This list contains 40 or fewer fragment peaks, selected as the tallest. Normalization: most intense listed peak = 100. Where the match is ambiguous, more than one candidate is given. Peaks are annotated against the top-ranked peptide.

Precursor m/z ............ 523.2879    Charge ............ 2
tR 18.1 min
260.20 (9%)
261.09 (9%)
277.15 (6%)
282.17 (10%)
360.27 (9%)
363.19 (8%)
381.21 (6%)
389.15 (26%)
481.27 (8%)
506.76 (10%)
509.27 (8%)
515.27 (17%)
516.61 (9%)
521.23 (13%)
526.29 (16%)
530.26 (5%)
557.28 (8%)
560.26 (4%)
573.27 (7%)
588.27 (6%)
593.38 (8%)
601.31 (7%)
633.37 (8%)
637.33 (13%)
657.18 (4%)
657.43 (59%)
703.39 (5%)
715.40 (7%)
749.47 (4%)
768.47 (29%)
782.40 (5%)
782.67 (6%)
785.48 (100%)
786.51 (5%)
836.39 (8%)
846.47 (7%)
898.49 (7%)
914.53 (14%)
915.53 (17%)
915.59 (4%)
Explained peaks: 785.48 = y(7), 657.43 = y(6), 768.47 = y(7)-17, 914.53 = y(8), 261.09 = b(2), 260.20 = y(2)
Candidate: MEQGLQVIK
Probability correct: 0.98
Modifications: none | Chemical formula: C45H80N12O14S | Theoretical neutral mass: 1044.5638 Da | Backbone bonds with an ion: 4 of 8 | Observed mass: 1044.561 Da

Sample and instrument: Source organism: Nicotiana benthamiana. Experimental condition: material: leaf; treatment: TurboID-EYFP-p14 (bait); extract: streptavidin enrichment of biotinylated proteins; dose: 200 µM biotin; time: 40 h post-infiltration plus 6 h biotin; method: timsTOF Pro 2, DDA. enzyme=trypsin.